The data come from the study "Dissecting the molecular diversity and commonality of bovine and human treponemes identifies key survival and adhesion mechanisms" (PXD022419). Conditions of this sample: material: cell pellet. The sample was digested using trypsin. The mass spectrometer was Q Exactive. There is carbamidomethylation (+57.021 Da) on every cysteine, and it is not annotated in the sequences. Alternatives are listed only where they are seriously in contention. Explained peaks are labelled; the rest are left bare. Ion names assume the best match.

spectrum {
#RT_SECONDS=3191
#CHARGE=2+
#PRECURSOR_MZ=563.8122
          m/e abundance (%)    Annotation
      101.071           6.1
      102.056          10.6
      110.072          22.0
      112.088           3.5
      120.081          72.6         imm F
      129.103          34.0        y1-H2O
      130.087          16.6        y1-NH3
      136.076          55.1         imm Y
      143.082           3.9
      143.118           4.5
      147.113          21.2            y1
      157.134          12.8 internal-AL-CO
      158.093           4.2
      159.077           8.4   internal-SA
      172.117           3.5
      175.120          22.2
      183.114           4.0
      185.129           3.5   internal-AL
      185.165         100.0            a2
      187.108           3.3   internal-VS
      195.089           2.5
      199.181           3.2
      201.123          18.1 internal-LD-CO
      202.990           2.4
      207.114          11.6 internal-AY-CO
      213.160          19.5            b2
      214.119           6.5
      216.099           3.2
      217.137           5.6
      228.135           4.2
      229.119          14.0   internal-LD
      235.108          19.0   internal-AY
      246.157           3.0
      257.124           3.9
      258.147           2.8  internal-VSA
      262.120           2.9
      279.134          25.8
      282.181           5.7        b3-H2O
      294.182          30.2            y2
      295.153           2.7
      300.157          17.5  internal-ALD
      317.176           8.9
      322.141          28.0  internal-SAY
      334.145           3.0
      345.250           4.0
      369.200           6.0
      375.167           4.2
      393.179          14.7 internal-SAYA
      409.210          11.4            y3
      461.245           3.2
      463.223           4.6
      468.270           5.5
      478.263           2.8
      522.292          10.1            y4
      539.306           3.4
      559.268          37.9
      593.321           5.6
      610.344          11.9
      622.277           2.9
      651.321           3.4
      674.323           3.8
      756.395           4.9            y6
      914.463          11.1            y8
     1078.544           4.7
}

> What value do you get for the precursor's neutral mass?
The calculation (m/z − 1.00728) × 2 returns 1125.610 Da.

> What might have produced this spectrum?
- LVSAYALDFK (prob. 99%)

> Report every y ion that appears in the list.
y1, y2, y3, y4, y6 and y8.

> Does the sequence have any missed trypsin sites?
Missed cleavages: none.